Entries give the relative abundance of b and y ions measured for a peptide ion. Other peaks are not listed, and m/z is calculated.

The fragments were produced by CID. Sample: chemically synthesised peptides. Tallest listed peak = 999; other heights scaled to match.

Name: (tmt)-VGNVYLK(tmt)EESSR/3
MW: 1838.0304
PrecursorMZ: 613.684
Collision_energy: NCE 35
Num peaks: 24
175.1190 26 y1
262.1510 26 y2
329.2386 102 b1
349.1830 307 y3
386.2601 51 b2
478.2256 307 y4
482.7667 77 y6++
500.3030 179 b3
539.3087 77 y7++
599.3714 282 b4
607.2682 38 y5
616.8920 397 b7++
620.8404 77 y8++
670.3746 77 y9++
681.4133 999 b8++
727.3961 51 y10++
755.9068 794 y11++
762.4348 154 b5
789.4506 192 b10++
832.9666 435 b11++
875.5188 64 b6
964.5261 38 y6
1077.6101 38 y7
1240.6735 26 y8

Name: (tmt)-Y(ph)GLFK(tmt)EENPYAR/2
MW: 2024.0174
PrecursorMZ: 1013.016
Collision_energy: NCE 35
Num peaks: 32
375.1825 130 y6++
409.2194 50 y3
439.7038 30 y7++
473.1999 220 b1
506.2722 619 y4
530.2213 170 b2
618.3327 120 y8++
620.3151 999 y5
638.8408 10 b6++
643.3054 250 b3
691.8669 50 y9++
703.3621 150 b7++
748.4089 150 y10++
749.3577 549 y6
760.3835 180 b8++
776.9197 210 y11++
790.3738 360 b4
808.9099 150 b9++
878.4003 599 y7
890.4416 320 b10++
925.9601 509 b11++
1147.6317 440 b5
1235.6582 230 y8
1276.6743 709 b6
1382.7266 250 y9
1405.7169 669 b7
1495.8107 70 y10
1519.7598 539 b8
1552.8322 130 y11
1616.8126 60 b9
1779.8759 110 b10
1850.9130 180 b11

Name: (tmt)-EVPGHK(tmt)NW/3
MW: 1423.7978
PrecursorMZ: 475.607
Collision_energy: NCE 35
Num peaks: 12
205.0972 32 y1
319.1401 193 y2
359.2128 97 b1
375.2108 483 b5++
458.2812 290 b2
484.2692 64 y6++
533.8034 97 y7++
553.8398 999 b6++
555.3340 161 b3
610.8612 258 b7++
612.3555 483 b4
676.3979 354 y3

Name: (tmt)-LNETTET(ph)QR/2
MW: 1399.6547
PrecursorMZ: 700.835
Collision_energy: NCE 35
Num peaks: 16
303.1775 999 y2
343.2543 110 b1
457.2972 100 b2
484.1915 60 y3
529.7111 20 y8++
586.3398 390 b3
613.2341 80 y4
687.3875 140 b4
714.2818 40 y5
788.4351 110 b5
815.3295 130 y6
917.4777 519 b6
944.3721 20 y7
1058.4150 70 y8
1098.4917 70 b7
1226.5503 50 b8

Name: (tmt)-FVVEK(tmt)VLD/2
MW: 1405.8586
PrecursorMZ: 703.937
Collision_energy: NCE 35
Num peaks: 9
377.2386 260 b1
476.3070 260 b2
531.3416 649 b5++
575.3754 180 b3
580.8758 959 b6++
637.4178 999 b7++
832.4977 190 y5
931.5662 330 y6
1030.6345 270 y7